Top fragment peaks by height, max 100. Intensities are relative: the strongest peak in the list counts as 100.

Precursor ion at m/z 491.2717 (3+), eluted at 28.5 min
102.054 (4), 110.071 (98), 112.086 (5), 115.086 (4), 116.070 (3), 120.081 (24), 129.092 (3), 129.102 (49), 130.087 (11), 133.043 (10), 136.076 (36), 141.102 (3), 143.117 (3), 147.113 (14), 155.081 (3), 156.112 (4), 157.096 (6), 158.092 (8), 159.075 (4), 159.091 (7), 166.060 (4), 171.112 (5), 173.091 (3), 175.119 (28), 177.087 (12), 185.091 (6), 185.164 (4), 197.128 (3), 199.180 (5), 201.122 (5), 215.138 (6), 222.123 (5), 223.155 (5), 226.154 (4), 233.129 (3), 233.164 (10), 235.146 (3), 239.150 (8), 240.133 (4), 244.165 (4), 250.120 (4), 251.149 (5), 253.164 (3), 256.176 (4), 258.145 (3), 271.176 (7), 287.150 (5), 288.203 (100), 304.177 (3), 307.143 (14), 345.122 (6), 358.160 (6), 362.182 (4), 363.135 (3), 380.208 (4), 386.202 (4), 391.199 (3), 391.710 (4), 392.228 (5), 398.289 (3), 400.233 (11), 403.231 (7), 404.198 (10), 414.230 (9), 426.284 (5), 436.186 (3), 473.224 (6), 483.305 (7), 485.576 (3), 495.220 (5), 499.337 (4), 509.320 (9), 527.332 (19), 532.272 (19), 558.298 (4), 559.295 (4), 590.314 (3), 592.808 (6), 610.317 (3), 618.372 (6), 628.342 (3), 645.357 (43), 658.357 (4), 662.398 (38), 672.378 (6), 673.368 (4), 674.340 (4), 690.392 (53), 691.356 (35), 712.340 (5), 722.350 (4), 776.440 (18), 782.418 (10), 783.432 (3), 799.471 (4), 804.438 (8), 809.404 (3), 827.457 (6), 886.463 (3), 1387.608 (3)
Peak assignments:
288.203: y2
110.071: H immonium
690.392: b6
645.357: y5
662.398: a6
136.076: Y immonium
175.119: y1
120.081: b2-NH3++
532.272: y4
527.332: b5
782.418: y6
414.230: b7++
509.320: b5-H2O
239.150: b2-NH3
158.092: y1-NH3
403.231: y3
271.176: y2-NH3
827.457: b7
672.378: b6-H2O
358.160: internal LED
592.808: b10++
223.155: internal HL-CO
251.149: internal HL
426.284: b4
112.086: R-NH3 immonium
495.220: internal HLED
201.122: internal VT
171.112: internal AV
102.054: E immonium
499.337: a5
256.176: b2
673.368: b6-NH3
386.202: y3-NH3
391.710: y6++
398.289: a4
143.117: internal AV-CO
Likeliest peptide: VRAVTYHLEDLR (0.99)
Formula: C65H106N20O19
Calculated monoisotopic mass: 1470.7943 Da
Intensity explained: 60%
Residues whose order the peaks leave open: V1-R2, A3-V4

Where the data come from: The sample: run type: standard. Precursors were fragmented using HCD. These are synthetic peptides, not a digest.